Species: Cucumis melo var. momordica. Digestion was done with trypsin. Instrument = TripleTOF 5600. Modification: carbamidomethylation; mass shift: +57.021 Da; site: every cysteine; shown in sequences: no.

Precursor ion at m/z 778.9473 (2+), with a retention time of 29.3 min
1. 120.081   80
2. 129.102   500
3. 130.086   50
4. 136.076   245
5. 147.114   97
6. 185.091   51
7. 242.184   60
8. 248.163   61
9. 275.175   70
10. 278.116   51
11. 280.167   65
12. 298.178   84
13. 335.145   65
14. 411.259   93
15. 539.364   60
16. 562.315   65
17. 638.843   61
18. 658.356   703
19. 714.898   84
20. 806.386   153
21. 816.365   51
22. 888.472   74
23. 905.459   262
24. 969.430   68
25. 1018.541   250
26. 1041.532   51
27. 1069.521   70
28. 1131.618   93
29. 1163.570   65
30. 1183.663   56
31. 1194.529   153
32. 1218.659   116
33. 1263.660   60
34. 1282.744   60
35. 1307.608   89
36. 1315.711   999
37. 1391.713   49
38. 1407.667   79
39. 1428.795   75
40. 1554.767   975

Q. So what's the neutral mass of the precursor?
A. The calculation (m/z − 1.00728) × 2 returns 1555.880 Da.

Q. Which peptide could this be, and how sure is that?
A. KLPSILVDETSVQK
Confidence: confident

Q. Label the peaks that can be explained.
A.
1315.711	y12
658.356	y12^2
129.102	y1-H2O
905.459	y8
1018.541	y9
806.386	y7
1218.659	y11
147.114	y1
411.259	internal-LPSI
1131.618	y10
298.178	internal-LPS
714.898	y13^2
1428.795	y13
275.175	y2
280.167	internal-LPS-H2O
562.315	y5
242.184	b2
1282.744	b12
539.364	b5
1183.663	b11
185.091	internal-PS
130.086	y1-NH3